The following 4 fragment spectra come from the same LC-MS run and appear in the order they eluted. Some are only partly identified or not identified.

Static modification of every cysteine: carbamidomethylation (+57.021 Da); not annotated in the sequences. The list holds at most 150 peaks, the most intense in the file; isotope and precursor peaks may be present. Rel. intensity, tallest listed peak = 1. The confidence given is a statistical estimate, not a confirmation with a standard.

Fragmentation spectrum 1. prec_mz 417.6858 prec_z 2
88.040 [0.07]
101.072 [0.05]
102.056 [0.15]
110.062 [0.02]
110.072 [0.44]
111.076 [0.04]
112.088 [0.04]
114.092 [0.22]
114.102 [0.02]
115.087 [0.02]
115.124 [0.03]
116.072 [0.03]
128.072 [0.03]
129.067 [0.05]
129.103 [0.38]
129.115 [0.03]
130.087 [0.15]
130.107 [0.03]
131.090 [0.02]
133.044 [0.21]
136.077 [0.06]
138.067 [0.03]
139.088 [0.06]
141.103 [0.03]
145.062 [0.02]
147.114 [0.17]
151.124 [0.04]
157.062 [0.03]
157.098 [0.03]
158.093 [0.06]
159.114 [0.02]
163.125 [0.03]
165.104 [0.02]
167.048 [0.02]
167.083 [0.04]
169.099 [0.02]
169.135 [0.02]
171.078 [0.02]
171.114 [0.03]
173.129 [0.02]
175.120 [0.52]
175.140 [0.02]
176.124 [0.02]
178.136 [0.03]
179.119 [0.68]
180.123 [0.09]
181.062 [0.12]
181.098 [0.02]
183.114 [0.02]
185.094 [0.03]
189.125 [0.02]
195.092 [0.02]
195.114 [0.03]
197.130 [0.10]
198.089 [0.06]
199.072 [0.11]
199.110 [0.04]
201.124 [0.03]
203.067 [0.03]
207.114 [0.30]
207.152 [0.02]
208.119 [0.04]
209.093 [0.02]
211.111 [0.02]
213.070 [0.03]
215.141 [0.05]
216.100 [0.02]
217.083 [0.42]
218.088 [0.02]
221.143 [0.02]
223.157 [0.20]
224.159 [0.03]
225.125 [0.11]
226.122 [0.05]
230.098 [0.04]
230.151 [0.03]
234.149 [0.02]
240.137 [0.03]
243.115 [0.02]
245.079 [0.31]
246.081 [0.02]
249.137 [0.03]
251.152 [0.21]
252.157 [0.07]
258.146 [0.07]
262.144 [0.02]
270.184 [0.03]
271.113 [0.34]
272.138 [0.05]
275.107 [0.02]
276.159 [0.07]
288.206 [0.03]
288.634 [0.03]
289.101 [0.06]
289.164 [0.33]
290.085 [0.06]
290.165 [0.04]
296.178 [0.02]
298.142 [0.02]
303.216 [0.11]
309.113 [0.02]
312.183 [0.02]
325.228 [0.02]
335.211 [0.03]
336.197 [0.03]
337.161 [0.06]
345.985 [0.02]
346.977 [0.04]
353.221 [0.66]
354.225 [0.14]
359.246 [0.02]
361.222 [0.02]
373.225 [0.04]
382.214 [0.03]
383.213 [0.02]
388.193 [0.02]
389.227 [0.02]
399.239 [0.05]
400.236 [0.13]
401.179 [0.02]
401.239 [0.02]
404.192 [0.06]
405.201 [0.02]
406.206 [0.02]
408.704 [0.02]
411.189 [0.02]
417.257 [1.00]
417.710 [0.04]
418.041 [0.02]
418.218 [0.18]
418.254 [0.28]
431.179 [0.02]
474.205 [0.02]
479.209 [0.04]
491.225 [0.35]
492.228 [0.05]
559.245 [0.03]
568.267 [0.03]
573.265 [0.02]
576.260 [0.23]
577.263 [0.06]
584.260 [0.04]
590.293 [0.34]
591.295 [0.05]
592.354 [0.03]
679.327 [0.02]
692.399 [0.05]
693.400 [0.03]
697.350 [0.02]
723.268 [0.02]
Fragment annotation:
- y(1), 175.120
- y(2), 289.164
- y(3), 404.192
- y(4), 491.225
- y(5), 590.293
- b(2), 245.079
- b(4), 431.179
- y(1)-NH3, 158.093
- y(2)-NH3, 272.138
- y(5)-NH3, 573.265
- a(1), 88.040
- a(2), 217.083
- imm. E, 102.056
- imm. R-NH3, 112.088
- imm. R, 129.115
- y(1) iso1, 176.124
- a(2) iso1, 218.088
- b(2) iso1, 246.081
- y(2) iso1, 290.165
- y(4) iso1, 492.228
- y(5) iso1, 591.295
Call: DEVSDNR (confidence 80%)

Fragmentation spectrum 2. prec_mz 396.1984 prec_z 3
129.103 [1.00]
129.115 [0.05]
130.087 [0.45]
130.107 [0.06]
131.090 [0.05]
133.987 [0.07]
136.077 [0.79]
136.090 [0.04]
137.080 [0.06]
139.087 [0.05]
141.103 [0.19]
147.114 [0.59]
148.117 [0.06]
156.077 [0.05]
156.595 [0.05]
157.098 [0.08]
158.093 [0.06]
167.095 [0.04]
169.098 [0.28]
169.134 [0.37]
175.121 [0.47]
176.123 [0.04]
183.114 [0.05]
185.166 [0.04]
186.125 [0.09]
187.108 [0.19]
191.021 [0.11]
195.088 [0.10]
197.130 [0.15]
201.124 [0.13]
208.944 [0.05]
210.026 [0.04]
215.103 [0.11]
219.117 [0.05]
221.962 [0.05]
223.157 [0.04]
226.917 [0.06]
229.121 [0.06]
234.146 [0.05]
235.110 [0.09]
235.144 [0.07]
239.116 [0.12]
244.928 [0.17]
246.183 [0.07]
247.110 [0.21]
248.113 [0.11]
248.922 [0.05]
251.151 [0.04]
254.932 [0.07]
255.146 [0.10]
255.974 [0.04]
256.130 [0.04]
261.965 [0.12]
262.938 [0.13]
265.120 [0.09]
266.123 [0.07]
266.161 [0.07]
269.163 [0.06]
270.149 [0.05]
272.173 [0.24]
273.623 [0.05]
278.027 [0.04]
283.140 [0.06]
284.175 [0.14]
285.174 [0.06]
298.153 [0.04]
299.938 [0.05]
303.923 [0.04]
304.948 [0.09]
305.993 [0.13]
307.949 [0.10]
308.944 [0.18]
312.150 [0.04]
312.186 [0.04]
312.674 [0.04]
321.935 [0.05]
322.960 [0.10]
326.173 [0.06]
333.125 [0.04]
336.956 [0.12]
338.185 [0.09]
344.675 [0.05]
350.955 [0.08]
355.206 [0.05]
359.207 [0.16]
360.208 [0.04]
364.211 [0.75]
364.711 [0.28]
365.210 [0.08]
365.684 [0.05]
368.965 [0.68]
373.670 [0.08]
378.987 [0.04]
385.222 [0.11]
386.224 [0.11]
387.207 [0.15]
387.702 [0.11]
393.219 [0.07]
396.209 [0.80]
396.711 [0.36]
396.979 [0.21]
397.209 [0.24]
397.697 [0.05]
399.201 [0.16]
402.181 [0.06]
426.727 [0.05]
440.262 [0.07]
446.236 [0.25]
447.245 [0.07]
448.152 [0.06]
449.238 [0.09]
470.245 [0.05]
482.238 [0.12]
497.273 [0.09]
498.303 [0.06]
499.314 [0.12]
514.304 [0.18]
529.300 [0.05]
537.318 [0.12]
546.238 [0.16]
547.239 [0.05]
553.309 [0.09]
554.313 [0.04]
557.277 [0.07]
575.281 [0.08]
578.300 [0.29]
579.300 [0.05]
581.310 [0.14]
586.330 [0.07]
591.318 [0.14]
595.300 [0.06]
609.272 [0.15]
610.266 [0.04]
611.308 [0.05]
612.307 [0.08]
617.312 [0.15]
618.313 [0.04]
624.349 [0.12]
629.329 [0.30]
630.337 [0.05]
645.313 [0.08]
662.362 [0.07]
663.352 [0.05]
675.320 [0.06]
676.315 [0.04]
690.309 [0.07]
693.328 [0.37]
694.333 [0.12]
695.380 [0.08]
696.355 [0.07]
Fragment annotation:
- y(1), 175.121
- y(2), 272.173
- y(3), 359.207
- y(4), 446.236
- y(5), 575.281
- y(6), 690.309
- b(5), 497.273
- b(6), 612.307
- y(1)-NH3, 158.093
- y(2)-NH3, 255.146
- y(5)-H2O, 557.277
- b(3)-H2O, 283.140
- imm. R, 129.115
- y(1) iso1, 176.123
- y(3) iso1, 360.208
Call: DGKPVDESSPR (confidence 80%)

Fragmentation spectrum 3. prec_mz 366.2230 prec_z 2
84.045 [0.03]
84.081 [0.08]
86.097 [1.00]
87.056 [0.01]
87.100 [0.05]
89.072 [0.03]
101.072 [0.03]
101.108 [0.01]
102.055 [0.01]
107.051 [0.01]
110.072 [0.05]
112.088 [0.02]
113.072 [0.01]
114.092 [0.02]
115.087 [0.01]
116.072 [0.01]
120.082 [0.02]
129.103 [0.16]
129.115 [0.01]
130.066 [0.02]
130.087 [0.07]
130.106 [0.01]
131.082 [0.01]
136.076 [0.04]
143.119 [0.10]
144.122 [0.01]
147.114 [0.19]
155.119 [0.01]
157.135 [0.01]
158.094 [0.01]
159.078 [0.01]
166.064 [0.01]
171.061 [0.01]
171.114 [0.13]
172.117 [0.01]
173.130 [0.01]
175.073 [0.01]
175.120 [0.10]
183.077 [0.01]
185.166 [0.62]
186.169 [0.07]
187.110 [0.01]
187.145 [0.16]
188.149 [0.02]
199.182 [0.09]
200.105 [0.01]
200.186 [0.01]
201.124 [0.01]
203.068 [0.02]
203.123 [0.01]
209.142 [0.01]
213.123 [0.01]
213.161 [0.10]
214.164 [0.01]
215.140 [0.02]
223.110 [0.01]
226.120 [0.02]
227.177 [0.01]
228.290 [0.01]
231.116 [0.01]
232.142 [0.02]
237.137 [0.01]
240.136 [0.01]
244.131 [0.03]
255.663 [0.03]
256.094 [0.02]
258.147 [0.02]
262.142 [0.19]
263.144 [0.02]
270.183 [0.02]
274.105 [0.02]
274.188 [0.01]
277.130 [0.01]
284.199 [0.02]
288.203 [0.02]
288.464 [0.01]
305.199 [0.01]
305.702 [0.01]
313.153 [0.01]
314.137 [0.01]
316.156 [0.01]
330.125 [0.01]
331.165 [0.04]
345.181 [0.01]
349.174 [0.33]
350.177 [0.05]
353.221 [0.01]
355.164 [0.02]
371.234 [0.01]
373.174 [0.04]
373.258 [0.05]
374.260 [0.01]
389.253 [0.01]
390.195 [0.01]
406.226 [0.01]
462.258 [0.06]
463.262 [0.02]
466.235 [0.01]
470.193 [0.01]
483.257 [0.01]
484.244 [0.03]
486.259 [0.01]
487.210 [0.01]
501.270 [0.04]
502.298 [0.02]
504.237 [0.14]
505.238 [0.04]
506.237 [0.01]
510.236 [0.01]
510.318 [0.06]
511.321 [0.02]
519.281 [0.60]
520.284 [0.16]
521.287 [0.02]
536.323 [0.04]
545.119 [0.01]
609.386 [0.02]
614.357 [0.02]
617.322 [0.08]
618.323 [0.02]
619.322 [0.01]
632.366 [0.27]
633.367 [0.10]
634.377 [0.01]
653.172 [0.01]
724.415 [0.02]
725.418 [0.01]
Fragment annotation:
- y(1), 147.114
- y(2), 262.142
- y(3), 349.174
- y(4), 462.258
- y(5), 519.281
- y(6), 632.366
- b(2), 213.161
- b(3), 270.183
- y(1)-H2O, 129.103
- y(1)-NH3, 130.087
- y(2)-H2O, 244.131
- y(3)-H2O, 331.165
- y(5)-H2O, 501.270
- y(6)-H2O, 614.357
- a(2), 185.166
- int LG-CO, 143.119
- int LG, 171.114
- int LS-CO, 173.130
- int SD-CO, 175.073
- int LS, 201.124
- int SD, 203.068
- int GLS-H2O, 240.136
- int GLS, 258.147
- int LGL, 284.199
- int LGLS, 371.234
- int GLSD, 373.174
- imm. K-NH3, 84.081
- imm. L/I, 86.097
- imm. K, 101.108
- imm. L/I iso1, 87.100
- int LG-CO iso1, 144.122
- int LG iso1, 172.117
- a(2) iso1, 186.169
- b(2) iso1, 214.164
- y(2) iso1, 263.144
- y(3) iso1, 350.177
- y(4) iso1, 463.262
- y(5) iso1, 520.284
- y(5) iso2, 521.287
- y(6) iso1, 633.367
Call: VLGLSDK (confidence 90%)
PTMs: none
Chemical formula: C32H58N8O11
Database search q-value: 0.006
Protein match: Transferrin (692564, O97158)
Residues: 329-335
Stretches of unproven order: none
Apparently also in the isolation window: TLASDVHVVR, charge 3, m/z 366.21; its peaks: y(1) 175.120, b(2) 215.140, y(2) 274.188, y(3) 373.258, y(4) 510.318, y(5) 609.386, y(6) 724.415

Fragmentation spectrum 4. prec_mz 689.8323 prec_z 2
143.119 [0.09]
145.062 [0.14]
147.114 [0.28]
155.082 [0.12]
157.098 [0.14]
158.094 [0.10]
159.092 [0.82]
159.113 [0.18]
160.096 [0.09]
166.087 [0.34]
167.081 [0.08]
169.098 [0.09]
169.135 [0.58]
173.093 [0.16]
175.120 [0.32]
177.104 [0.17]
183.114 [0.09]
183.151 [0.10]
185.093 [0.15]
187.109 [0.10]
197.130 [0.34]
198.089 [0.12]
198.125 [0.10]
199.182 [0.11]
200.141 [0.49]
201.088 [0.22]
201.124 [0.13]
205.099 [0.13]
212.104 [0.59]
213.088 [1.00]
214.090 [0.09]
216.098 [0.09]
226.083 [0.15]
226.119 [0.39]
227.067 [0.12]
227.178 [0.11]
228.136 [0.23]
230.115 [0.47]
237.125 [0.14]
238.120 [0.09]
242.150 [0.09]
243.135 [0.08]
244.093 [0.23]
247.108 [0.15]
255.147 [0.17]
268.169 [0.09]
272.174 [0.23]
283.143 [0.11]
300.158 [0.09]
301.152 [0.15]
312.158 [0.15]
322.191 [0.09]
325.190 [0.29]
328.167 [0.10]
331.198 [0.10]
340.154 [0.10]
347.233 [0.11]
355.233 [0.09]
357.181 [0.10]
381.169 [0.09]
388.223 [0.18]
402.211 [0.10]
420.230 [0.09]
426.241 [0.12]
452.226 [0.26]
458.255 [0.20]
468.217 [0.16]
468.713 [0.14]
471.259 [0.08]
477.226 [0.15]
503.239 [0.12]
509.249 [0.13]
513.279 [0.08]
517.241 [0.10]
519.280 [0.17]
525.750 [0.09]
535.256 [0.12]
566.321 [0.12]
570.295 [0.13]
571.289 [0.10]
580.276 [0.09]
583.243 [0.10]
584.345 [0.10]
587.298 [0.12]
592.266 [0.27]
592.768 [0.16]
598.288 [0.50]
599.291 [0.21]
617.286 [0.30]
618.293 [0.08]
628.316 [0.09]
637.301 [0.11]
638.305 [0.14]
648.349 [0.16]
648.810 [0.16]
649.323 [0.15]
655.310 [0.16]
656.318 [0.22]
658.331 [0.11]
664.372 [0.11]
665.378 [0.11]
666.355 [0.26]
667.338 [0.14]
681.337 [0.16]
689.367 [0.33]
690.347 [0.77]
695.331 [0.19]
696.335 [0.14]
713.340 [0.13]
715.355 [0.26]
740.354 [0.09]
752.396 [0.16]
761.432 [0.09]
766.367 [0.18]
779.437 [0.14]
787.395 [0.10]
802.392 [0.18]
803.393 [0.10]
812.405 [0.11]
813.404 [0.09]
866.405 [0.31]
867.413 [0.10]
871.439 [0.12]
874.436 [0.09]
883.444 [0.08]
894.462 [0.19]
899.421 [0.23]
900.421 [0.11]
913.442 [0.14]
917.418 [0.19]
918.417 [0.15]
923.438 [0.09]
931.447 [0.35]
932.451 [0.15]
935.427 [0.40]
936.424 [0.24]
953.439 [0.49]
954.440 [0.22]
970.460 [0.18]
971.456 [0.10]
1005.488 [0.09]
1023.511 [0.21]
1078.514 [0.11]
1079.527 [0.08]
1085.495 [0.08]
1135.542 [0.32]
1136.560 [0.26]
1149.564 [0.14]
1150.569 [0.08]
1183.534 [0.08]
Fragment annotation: nothing assigned
Call: no confident match

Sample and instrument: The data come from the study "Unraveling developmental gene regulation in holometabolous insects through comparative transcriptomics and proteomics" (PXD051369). Biological source: Bombyx mori. Conditions of this sample: material: whole animal; time: egg, freshly laid (white); stage: egg. The digestion used trypsin. Fragment spectra were generated by HCD and measured on Orbitrap Exploris 480.